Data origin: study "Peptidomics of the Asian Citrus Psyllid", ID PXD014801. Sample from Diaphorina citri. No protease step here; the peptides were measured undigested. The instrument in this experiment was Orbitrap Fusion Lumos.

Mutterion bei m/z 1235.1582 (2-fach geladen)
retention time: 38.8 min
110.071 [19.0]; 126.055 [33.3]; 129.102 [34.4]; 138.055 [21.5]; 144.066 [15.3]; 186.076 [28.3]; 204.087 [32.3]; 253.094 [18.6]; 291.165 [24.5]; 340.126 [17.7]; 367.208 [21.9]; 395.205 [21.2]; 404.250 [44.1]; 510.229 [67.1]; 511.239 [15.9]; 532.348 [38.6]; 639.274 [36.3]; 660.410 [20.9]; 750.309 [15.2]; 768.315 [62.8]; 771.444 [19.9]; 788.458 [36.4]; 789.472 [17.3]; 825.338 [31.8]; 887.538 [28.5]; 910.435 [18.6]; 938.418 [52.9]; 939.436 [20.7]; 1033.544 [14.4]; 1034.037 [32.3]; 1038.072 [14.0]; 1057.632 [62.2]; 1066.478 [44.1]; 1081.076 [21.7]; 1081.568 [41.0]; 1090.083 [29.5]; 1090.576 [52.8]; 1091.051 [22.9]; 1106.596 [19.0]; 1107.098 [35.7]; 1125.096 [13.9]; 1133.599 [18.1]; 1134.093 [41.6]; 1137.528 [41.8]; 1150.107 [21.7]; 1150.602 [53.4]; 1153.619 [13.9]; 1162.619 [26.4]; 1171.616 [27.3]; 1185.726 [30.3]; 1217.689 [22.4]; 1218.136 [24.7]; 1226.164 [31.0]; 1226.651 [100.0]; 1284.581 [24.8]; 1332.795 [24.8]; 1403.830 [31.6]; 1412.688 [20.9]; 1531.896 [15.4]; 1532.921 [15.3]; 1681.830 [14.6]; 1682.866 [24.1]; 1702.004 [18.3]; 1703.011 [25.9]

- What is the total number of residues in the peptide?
  Its length is 23 residues.

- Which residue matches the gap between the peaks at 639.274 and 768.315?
  The spacing of 129.041 matches glutamate (E), whose residue mass is 129.043.

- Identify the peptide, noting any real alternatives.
  GISHDEEGLQAFKGLVQQKLSGK
Match confidence: high, 99%
Alternatives: none found

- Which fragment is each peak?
  291.165 y3; 404.250 y4; 532.348 y5; 660.410 y6; 788.458 y7; 887.538 y8; 1057.632 y10; 1185.726 y11; 1332.795 y12; 1403.830 y13; 1531.896 y14; 1702.004 y16; 1038.072 y19 2+; 1106.596 y20 2+; 1150.107 y21 2+; 395.205 b4; 510.229 b5; 639.274 b6; 768.315 b7; 825.338 b8; 938.418 b9; 1066.478 b10; 1137.528 b11; 1284.581 b12; 1412.688 b13; 1681.830 b16; 1033.544 b19 2+; 1090.083 b20 2+; 1133.599 b21 2+; 129.102 y1-H2O; 771.444 y7-NH3; 750.309 b7-H2O; 1081.076 b20-H2O 2+; 1081.568 b20-NH3 2+; 1125.096 b21-NH3 2+; 367.208 a4; 1226.164 parent-H2O 2+; 1226.651 parent-NH3 2+; 253.094 internal HD; 340.126 internal SHD; 110.071 imm(H); 1034.037 b19 2+ isotope; 1090.576 b20 2+ isotope; 1107.098 y20 2+ isotope; 1134.093 b21 2+ isotope; 1150.602 y21 2+ isotope; 1703.011 y16 isotope

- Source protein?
  Glutathione S-transferase 1 (LOC103512792, A0A1S4EFV7), residues 195 to 217.

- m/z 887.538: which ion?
  The peak at m/z 887.538 is assigned to y8, which represents the last 8 residues (VQQKLSGK), charge 1+.

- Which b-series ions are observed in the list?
  b4, b5, b6, b7, b8, b9, b10, b11, b12, b13, b16, b19, b20 and b21.

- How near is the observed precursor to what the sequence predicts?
  Taking 1235.1584 as the calculated m/z, the error equals -0.2 ppm.